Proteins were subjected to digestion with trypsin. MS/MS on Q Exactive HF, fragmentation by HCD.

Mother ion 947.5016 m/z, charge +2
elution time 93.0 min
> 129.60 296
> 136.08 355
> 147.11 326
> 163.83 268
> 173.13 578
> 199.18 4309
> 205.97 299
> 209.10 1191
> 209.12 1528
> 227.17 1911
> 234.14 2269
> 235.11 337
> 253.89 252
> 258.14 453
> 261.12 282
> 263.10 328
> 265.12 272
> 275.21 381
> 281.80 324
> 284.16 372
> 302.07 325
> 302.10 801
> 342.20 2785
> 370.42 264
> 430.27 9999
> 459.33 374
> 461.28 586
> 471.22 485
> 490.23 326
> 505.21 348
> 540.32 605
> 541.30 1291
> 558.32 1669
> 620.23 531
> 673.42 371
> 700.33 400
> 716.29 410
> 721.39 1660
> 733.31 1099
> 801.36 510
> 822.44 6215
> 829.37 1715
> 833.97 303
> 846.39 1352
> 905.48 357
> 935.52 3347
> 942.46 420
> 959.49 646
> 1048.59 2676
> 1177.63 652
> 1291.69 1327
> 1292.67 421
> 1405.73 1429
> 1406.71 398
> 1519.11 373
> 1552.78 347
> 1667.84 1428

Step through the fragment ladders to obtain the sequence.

Precursor neutral mass is 1892.989 Da (m/z 947.5016, charge state 2+).

y fragments, read from the C-terminus, starting with one water and one proton (19.018):
y1 147.11: +128.09 = K
y2 234.14: +87.03 = S
y4 430.27: +196.13 = a gap that may be P + V (this step gives no order)
y5 558.32: +128.05 = Q
y6 721.39: +163.07 = Y
y7 822.44: +101.05 = T
y8 935.52: +113.08 = L/I
y9 1048.59: +113.07 = L/I
y10 1177.63: +129.04 = E
y11 1291.69: +114.06 = N
y12 1405.73: +114.04 = N
y13 1552.78: +147.05 = F
Mass difference, last y ion to MH+: 341.22 = a gap (residues unknown)

The b ions, taken from the N-terminus, build up from a proton (1.007):
b2 227.17: +226.16 = possibly L/I + L/I
b3 342.20: +115.03 = D
b ion 846.39: +504.19 = a gap (residues unknown)

From these steps alone: [gap 226.16]DFNNELLTYQ[gap 196.13]SK. L is written for L/I.

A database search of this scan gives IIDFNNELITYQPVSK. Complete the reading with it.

226.16 Da is II, whose residues add up to 226.168.
196.13 Da is PV, whose residues add up to 196.121.
The whole peptide comes to 1892.988 Da, against 1892.989 measured.

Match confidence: 99%
What each peak is: 430.27 y4 | 822.44 y7 | 199.18 a2 | 935.52 y8 | 342.20 b3 | 1048.59 y9 | 234.14 y2 | 227.17 b2 | 829.37 b7-17 | 558.32 y5 | 721.39 y6 | 1405.73 y12 | 1667.84 y14 | 846.39 b7 | 1291.69 y11 | 541.30 y5-17 | 1177.63 y10 | 959.49 b8 | 540.32 y5-18 | 471.22 NNEL internal | 942.46 b8-17 | 700.33 b6-17 | 284.16 PVS internal | 136.08 Y immonium | 1552.78 y13 | 235.11 DF-28 internal | 263.10 DF internal | 147.11 y1 | 490.23 IDFN internal